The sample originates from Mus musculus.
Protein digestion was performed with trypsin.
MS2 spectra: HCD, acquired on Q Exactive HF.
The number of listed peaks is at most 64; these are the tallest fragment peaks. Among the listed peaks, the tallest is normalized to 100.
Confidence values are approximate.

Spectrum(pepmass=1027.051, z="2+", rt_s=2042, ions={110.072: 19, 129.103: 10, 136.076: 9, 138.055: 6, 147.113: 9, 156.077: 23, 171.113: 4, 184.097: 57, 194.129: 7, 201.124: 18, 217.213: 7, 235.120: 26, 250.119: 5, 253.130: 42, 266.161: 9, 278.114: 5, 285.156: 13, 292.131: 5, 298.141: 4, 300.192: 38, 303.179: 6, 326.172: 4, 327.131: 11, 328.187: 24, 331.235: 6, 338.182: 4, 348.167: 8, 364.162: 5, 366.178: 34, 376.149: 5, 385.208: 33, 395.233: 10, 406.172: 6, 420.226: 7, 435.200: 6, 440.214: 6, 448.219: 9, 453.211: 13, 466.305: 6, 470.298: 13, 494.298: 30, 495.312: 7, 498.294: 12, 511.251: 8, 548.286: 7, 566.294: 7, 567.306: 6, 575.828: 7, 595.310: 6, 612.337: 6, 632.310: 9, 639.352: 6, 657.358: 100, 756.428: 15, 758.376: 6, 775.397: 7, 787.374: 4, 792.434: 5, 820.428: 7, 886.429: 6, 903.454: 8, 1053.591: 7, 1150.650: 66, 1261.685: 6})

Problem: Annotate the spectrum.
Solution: y1 147.113; y3 331.235; y7 657.358; y8 756.428; y11 1053.591; y12 1150.650; y12 2+ 575.828; b2 328.187; b3 385.208; b4 498.294; b5 612.337; b6 775.397; b7 903.454; y1-H2O 129.103; y7-H2O 639.352; y13-NH3 1261.685; b5-NH3 595.310; b6-NH3 758.376; b7-NH3 886.429; a1 201.124; a2 300.192; a4 470.298; GI internal 171.113; NY-CO internal 250.119; NY internal 278.114; GIN internal 285.156; YQ internal 292.131; PGGD internal 327.131; PPTV internal 395.233; NYQ internal 406.172; PGGDL internal 440.214; GINY internal 448.219; PPTVV internal 494.298; PGGDLA internal 511.251; imm(Y) 136.076

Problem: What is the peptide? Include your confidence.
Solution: K(succ)VGINYQPPTVVPGGDLAK
Est. probability: 0.90

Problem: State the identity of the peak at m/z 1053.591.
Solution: What appears at m/z 1053.591 is y11, namely the last 11 residues (PTVVPGGDLAK), charge 1+.